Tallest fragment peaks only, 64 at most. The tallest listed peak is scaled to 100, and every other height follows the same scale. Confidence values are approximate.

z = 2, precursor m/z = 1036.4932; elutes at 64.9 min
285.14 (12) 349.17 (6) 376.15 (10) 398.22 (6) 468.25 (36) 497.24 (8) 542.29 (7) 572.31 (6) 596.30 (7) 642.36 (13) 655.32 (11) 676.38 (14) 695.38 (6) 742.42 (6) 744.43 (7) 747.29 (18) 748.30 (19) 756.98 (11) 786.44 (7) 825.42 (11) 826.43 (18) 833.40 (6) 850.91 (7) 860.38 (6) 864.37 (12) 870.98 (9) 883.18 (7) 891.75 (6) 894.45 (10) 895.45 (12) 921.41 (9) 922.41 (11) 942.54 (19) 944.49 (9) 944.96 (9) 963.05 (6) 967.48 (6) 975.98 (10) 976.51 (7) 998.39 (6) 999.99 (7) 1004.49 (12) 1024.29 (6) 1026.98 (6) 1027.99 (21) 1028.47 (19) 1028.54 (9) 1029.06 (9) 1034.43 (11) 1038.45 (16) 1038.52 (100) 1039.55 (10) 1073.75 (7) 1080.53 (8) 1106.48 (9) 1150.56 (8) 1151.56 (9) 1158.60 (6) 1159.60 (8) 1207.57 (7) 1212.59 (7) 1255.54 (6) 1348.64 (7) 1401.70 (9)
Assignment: HFIEQGINVC(+71.04)LC(+47.98)QSYAK, probability 90%
Modifications: propionamide on C10 and trioxidation on C12
Molecular formula: C89H138N24O29S2
Error: +10.4 ppm
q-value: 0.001
Observed mass: 2070.972 Da
Order not fixed by the main ion series: H1-F2, E4-Q5, G6-I7, N8-V9, S14-K17
Fragment annotation:
285.14  b2
398.22  b3
468.25  y4
596.30  y5
655.32  b5
747.29  y6
825.42  b7
860.38  y7
1034.43  y8
1038.52  b9
1212.59  b10

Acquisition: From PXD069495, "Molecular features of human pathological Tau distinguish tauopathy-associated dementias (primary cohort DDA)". Biological source: Homo sapiens. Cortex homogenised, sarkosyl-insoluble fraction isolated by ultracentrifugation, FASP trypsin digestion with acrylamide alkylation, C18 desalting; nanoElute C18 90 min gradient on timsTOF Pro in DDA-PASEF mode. The sample: material: cerebral cortex; clinical group: chronic traumatic encephalopathy; extract: sarkosyl-insoluble fraction. Proteins were proteolysed with trypsin. The data come from timsTOF Pro.